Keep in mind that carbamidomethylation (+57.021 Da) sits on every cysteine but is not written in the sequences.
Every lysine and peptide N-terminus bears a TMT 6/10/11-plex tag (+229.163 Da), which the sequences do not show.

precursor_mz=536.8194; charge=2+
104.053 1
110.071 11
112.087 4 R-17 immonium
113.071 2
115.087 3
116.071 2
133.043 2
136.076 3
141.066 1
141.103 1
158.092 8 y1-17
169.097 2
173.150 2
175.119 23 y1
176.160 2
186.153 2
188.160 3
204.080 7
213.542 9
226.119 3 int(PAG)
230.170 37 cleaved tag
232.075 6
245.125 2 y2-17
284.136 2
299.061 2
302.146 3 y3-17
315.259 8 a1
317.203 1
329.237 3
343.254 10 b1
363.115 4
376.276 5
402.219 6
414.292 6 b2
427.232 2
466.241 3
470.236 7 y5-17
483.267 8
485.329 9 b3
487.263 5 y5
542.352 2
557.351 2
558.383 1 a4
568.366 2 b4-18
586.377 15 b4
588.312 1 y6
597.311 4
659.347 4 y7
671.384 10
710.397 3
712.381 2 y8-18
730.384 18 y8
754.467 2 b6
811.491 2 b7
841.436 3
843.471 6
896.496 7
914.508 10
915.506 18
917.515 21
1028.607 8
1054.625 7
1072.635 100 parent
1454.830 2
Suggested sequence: IAATPAGSR [0.99]
Intensity explained: 58%
Backbone bonds with an ion: 7 of 8
Protein: Protein TANC1 (TANC1, Q9C0D5)
Protein positions: 1570-1578
Measured neutral mass: 1071.624 Da
Stretches of unproven order: P5-A6

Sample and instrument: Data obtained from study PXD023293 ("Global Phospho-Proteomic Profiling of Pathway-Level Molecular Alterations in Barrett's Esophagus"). Species of origin: Homo sapiens. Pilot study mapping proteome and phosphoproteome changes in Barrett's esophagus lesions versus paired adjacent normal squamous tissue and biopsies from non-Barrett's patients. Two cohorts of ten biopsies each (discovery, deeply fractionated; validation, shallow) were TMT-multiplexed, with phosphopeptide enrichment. Conditions of this sample: material: esophageal biopsy; multiplexed: Barrett's esophagus, paired adjacent normal and non-Barrett's control biopsies. Proteolysis was carried out with trypsin. These spectra were measured on Q Exactive HF-X. Charge deconvolution was applied to those fragments whose charge was readable.